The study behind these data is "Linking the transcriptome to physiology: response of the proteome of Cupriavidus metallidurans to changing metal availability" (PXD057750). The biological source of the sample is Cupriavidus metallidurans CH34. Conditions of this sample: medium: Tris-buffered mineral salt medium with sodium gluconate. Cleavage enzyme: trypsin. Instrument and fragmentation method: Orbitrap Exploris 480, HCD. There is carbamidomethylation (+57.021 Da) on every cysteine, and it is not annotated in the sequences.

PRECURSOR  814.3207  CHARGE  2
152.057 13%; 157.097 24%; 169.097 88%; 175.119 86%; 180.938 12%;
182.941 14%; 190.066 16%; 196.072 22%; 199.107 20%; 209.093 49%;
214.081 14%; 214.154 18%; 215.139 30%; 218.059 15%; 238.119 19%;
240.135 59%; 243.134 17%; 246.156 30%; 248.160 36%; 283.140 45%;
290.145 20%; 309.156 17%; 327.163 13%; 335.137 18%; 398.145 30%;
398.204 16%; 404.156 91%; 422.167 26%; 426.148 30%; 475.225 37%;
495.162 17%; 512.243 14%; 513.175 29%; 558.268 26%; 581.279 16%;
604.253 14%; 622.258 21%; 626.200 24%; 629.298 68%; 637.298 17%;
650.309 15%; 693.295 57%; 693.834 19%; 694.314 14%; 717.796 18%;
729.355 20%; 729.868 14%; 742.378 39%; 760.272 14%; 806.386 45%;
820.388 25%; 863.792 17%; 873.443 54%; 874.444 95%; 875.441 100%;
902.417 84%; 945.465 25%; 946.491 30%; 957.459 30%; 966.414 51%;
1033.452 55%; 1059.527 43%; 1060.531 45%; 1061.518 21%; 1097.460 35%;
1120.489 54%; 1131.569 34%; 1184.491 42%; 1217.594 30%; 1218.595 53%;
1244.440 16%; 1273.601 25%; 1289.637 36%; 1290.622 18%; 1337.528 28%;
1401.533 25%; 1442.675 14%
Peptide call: EPGCSMCLAM[+15.9949]NADR, very strong
Modifications: oxidation on M10
Chemical formula: C61H102N20O24S4
Mass error: +0.6 ppm
Explained intensity: 33%
Protein: 3-isopropylmalate dehydratase large subunit (leuC, Q1LKH4)
Protein positions: 407-420
Taxon: Cupriavidus metallidurans
Order not fixed by the main ion series: E1-P2, G3-C4, N11-A12
Fragment ions: y1 (175.119), a2 (199.107), b2-H2O (209.093), y2 (290.145), b4-H2O (426.148), y4 (475.225), b5-H2O (513.175), y5-H2O (604.253), y5 (622.258), y6-CH4SO (629.298), y6 (693.295), y7 (806.386), y8-CH4SO (902.417), y8 (966.414), y9-CH4SO (1033.452), y9 (1097.460), y10-CH4SO (1120.489), y10 (1184.491), y12 (1401.533)